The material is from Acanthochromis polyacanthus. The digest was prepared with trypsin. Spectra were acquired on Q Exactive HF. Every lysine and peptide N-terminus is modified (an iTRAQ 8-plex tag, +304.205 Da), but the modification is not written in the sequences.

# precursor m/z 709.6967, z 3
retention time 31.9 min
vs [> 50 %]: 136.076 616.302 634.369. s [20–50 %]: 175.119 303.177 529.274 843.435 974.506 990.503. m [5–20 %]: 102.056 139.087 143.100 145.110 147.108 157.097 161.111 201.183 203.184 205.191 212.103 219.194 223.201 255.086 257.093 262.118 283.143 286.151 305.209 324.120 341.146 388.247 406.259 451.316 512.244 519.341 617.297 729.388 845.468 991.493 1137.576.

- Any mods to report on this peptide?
  No, nothing to report.

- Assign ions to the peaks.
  [(102.056, "imm. E"), (136.076, "imm. Y"), (175.119, "y1"), (212.103, "int. PN"), (262.118, "int. FN"), (286.151, "y2-NH3"), (303.177, "y2"), (341.146, "int. PNE"), (406.259, "b1"), (512.244, "y4-NH3"), (519.341, "b2"), (529.274, "y4"), (616.302, "y5"), (634.369, "b3"), (729.388, "y6"), (843.435, "y7"), (845.468, "b5"), (974.506, "b6"), (990.503, "y8"), (1137.576, "b7")]

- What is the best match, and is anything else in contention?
  TLDPNEYFNLSPEQR, probability 90%

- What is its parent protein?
  NADH dehydrogenase [ubiquinone] 1 beta subcomplex subunit 4 (A0A3Q1FSI7), residues 15 to 29.

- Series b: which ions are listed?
  b1, b2, b3, b5, b6 and b7.